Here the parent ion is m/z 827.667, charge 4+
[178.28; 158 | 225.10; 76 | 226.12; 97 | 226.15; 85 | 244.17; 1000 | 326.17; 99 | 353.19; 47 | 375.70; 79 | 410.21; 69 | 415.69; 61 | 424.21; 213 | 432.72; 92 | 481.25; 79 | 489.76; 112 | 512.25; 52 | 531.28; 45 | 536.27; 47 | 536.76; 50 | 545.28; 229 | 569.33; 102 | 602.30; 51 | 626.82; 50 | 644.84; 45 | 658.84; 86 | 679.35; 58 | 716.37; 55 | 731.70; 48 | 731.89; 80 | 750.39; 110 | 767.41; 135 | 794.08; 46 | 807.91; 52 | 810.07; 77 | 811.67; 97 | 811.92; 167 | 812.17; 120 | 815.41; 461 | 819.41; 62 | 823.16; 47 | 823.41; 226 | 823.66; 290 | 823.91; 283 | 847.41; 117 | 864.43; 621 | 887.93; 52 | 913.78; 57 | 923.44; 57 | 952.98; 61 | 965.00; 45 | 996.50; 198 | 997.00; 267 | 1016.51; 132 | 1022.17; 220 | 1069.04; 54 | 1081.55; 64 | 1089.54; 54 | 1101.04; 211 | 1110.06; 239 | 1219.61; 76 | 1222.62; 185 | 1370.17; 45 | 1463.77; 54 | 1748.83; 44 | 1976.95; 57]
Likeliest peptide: HSKPTQANPQGGISNQEAPIHVSNVM[Oxidation]PLDPK
How sure: 0.99
Modifications: oxidation on M26; Matched intensity: 81%; From protein: Large ribosomal subunit protein uL24 (rplX, P0CI78); Taxon: Bacillus subtilis
Identified fragments: 225.10 b2; 226.12 int. PQ; 226.15 y2-H2O; 244.17 y2; 326.17 int. PLD; 353.19 b3; 375.70 b7++; 424.21 b8-NH3++; 432.72 b8++; 481.25 b9++; 512.25 int. PTQAN; 536.27 b10-H2O++; 536.76 b10-NH3++; 545.28 b10++; 569.33 y5; 602.30 b12++; 626.82 y11++; 658.84 b13++; 679.35 b6; 716.37 y6; 731.70 b21+++; 731.89 y13++; 750.39 b7; 767.41 y14++; 811.67 precursor-CH4SO++++; 811.92 precursor-CH4SO++++ isotope; 812.17 precursor-CH4SO++++ 2nd isotope; 815.41 y23+++; 823.16 precursor-H2O++++; 823.41 b16++; 823.91 b16++ isotope; 847.41 b8-NH3; 864.43 b8; 887.93 b17++; 913.78 b26+++; 923.44 b18++; 952.98 y17++; 996.50 y18++; 997.00 y18++ isotope; 1016.51 y9; 1022.17 b29+++; 1081.55 y20++; 1089.54 b10; 1110.06 y21++; 1222.62 y23++; 1370.17 b26++

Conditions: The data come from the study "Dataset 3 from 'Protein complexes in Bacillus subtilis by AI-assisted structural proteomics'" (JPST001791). The sample analysed here came from Bacillus subtilis subsp. subtilis str. 168. Sample details: strain: 168; material: cells, soluble proteome; treatment: in-cell crosslinking with DSSO; extract: crosslinked peptides enriched by cation exchange and size exclusion chromatography. The enzyme used for digestion was trypsin. The instrument used was Orbitrap Fusion Lumos.